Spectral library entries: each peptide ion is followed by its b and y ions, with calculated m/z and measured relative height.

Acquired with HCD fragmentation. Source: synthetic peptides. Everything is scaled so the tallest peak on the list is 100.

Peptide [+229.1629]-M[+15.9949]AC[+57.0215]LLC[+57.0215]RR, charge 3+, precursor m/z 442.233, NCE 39
[166.114:4] "y2^2"
[175.119:100] "y1"
[246.129:7] "y3^2"
[302.671:4] "y4^2"
[331.220:2] "y2"
[359.213:7] "y5^2"
[377.206:7] "b1"
[439.228:7] "y6^2"
[448.243:12] "b2"
[474.747:60] "y7^2"
[491.251:7] "y3"
[604.335:3] "y4"
[608.273:6] "b3"
[721.357:2] "b4"
[948.487:2] "y7"

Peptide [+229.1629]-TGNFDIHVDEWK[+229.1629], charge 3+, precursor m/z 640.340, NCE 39
[331.218:4] "b1"
[376.276:27] "y1"
[388.239:2] "b2"
[502.282:14] "b3"
[507.764:15] "b7^2"
[521.780:10] "y6^2"
[557.298:2] "b8^2"
[562.355:24] "y2"
[578.322:2] "y7^2"
[614.812:6] "b9^2"
[649.351:6] "b4"
[679.333:2] "b10^2"
[691.398:18] "y3"
[764.378:100] "b5"
[766.391:4] "y10^2"
[806.425:37] "y4"
[877.462:32] "b6"
[905.493:20] "y5"
[1014.521:1] "b7"
[1042.552:2] "y6"

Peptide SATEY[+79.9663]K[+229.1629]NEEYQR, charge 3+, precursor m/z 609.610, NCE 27
[159.076:29] "b2"
[175.119:10] "y1"
[260.124:16] "b3"
[303.178:6] "y2"
[389.167:4] "b4"
[466.241:21] "y3"
[495.231:11] "b6^2"
[595.283:48] "y4"
[598.317:44] "y7^2"
[616.773:12] "b8^2"
[681.295:4] "b9^2"
[719.832:78] "y8^2"
[724.326:20] "y5"
[784.353:62] "y9^2"
[826.856:8] "b11^2"
[834.877:100] "y10^2"
[838.369:26] "y6"

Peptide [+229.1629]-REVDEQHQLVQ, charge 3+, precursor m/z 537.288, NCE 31
[147.076:33] "y1"
[246.145:16] "y2"
[365.208:9] "b4^2"
[429.730:4] "b5^2"
[493.759:16] "b6^2"
[562.288:97] "b7^2"
[624.346:3] "y5"
[626.318:100] "b8^2"
[682.860:57] "b9^2"
[729.409:7] "b4"
[732.394:18] "b10^2"
[858.452:4] "b5"
[986.510:12] "b6"
[1123.569:4] "b7"